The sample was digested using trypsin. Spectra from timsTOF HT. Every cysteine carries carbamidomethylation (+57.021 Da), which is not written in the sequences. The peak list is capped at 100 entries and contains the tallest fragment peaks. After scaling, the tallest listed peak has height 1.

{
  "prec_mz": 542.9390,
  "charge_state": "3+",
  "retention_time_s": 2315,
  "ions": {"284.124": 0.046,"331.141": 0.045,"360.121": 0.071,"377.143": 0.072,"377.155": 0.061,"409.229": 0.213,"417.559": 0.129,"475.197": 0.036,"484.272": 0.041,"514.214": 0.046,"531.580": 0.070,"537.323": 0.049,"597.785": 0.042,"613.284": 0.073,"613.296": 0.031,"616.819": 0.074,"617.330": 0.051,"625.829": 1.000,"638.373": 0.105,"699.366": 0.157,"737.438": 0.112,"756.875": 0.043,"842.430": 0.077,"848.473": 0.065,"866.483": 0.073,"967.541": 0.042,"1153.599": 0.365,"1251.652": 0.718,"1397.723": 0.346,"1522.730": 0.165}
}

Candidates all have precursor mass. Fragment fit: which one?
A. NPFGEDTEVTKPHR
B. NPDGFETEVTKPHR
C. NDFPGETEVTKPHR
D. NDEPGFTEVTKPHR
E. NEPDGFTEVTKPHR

Candidate C: NDFPGETEVTKPHR. Matched b and y ions: 8 for A, 8 for B, 13 for C, 10 for D and 8 for E.

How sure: very strong
Peak assignments: internal-PGE (284.124), b3-NH3 (360.121), b3 (377.143), y3 (409.229), y8++ (484.272), internal-PGETE (514.214), y4 (537.323), internal-PGETEV (613.284), y11-H2O++ (616.819), y11++ (625.829), y5 (638.373), y12++ (699.366), y6 (737.438), y13++ (756.875), y7-H2O (848.473), y7 (866.483), y8 (967.541), y10 (1153.599), y12 (1397.723)